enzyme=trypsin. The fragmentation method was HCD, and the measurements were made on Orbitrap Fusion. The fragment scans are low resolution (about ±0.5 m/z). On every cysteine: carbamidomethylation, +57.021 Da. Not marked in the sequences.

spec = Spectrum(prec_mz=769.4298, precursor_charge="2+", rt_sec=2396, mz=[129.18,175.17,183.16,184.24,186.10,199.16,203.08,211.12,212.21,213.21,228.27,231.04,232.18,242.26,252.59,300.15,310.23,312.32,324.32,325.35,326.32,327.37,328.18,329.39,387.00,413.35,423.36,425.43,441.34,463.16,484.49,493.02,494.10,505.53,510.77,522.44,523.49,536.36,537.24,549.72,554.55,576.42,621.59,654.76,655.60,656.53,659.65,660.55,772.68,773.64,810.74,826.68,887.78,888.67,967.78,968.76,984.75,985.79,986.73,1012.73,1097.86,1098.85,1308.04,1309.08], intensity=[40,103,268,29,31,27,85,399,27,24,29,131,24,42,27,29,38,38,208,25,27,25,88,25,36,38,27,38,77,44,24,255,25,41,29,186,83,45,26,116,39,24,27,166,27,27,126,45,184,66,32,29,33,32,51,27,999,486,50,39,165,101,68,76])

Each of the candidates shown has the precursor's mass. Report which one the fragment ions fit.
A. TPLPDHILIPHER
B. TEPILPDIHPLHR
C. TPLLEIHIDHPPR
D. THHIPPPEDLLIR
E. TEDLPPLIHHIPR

B = TEPILPDIHPLHR.

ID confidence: secure, 99%
Peak annotations: 175.17 y1 | 312.32 y2 | 425.43 y3 | 522.44 y4 | 659.65 y5 | 772.68 y6 | 387.00 y6^2 | 887.78 y7 | 984.75 y8 | 493.02 y8^2 | 1097.86 y9 | 549.72 y9^2 | 1308.04 y11 | 654.76 y11^2 | 231.04 b2 | 328.18 b3 | 441.34 b4 | 554.55 b5 | 505.53 y4-NH3 | 967.78 y8-NH3 | 310.23 b3-H2O | 423.36 b4-H2O | 536.36 b5-H2O | 203.08 a2 | 413.35 a4 | 523.49 y4 iso1 | 660.55 y5 iso1 | 773.64 y6 iso1 | 968.76 y8-NH3 iso1 | 985.79 y8 iso1 | 1098.85 y9 iso1